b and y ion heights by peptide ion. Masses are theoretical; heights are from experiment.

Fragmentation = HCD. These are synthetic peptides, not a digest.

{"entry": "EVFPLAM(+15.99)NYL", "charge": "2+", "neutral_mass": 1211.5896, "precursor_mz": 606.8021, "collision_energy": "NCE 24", "mz": [132.102, 229.118, 295.165, 376.187, 556.244, 586.324, 657.361, 804.396, 837.417, 918.439, 984.486], "intensity": [100, 72, 23, 37, 17, 12, 24, 27, 96, 65, 22], "ann": ["y1", "b2", "y2", "b3", "y4", "b5", "b6", "b7", "y7", "b8", "y8"]}

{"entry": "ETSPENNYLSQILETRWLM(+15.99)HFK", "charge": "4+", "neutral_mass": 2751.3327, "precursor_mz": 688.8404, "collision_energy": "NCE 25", "mz": [147.113, 231.098, 318.130, 567.797, 568.968, 606.663, 632.319, 688.861, 745.403, 772.311, 809.432, 812.411, 841.421, 852.948, 909.490, 935.374, 991.022], "intensity": [3, 2, 1, 2, 5, 2, 5, 100, 10, 7, 10, 15, 4, 55, 20, 3, 3], "ann": ["y1", "b2", "b3", "y8(2+)", "y13(3+)", "y14(3+)", "y9(2+)", "y10(2+)", "y11(2+)", "b7", "y12(2+)", "y19(3+)", "y20(3+)", "y13(2+)", "y14(2+)", "b8", "y15(2+)"]}

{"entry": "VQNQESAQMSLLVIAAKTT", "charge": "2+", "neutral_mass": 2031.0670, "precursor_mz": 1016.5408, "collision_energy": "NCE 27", "mz": [228.134, 349.208, 420.245, 470.236, 491.282, 599.278, 604.366, 703.435, 816.519, 1147.676, 1275.734, 1346.771, 1433.803], "intensity": [38, 20, 39, 15, 100, 20, 83, 34, 15, 16, 13, 16, 19], "ann": ["b2", "y3", "y4", "b4", "y5", "b5", "y6", "y7", "y8", "y11", "y12", "y13", "y14"]}

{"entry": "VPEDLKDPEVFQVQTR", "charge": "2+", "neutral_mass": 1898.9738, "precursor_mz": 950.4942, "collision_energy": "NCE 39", "mz": [175.119, 197.128, 276.167, 326.171, 404.225, 441.198, 503.294, 631.352, 778.421, 877.489, 1103.584, 1218.611, 1346.706, 1459.790], "intensity": [12, 8, 6, 11, 4, 21, 5, 4, 13, 14, 100, 15, 4, 3], "ann": ["y1", "b2", "y2", "b3", "y3", "b4", "y4", "y5", "y6", "y7", "y9", "y10", "y11", "y12"]}